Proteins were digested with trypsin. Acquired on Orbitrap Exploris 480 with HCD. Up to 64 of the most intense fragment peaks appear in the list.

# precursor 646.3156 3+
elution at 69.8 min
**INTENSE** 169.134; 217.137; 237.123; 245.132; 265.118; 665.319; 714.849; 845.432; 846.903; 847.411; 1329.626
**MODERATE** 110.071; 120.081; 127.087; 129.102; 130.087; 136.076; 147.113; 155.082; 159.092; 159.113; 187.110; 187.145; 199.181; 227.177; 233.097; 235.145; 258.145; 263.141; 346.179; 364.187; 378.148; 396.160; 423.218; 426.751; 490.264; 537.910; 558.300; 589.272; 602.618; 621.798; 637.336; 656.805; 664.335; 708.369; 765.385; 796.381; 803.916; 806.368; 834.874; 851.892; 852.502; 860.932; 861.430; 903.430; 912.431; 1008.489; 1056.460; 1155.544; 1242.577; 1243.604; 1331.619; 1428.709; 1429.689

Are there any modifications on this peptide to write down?
None to report.

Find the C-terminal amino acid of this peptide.
Lysine, i.e. K.

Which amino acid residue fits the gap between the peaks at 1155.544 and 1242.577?
Difference 87.033, in line with serine (S) (residue mass 87.032).

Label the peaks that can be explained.
147.113 y1 +K; 490.264 y5; 637.336 y6 +F; 708.369 y7 +A; 845.432 y8 +H; 423.218 y8 2+; 1008.489 y9 +Y; 1155.544 y10 +F; 1242.577 y11 +S; 621.798 y11 2+; 1329.626 y12 +S; 665.319 y12 2+; 1428.709 y13 +V; 714.849 y13 2+; 846.903 y15 2+ +TY; 912.431 y16 2+ +M; 245.132 b2 +IM; 346.179 b3 +T; 796.381 b14 2+; 129.102 y1-H2O; 130.087 y1-NH3; 258.145 y2-NH3; 237.123 y5-NH3 2+; 656.805 y12-NH3 2+; 903.430 y16-H2O 2+; 1429.689 b12-H2O; 217.137 a2; 159.113 int VS-CO; 187.110 int VS; 233.097 int MT; 235.145 int YV-CO; 263.141 int YV; 265.118 int TY; 364.187 int TYV; 378.148 int MTY-H2O; 396.160 int MTY; 110.071 imm(H); 120.081 imm(F); 136.076 imm(Y); 847.411 y15 2+ M+1

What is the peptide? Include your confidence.
1) IMTYVSSFYHAFSGAQK	99%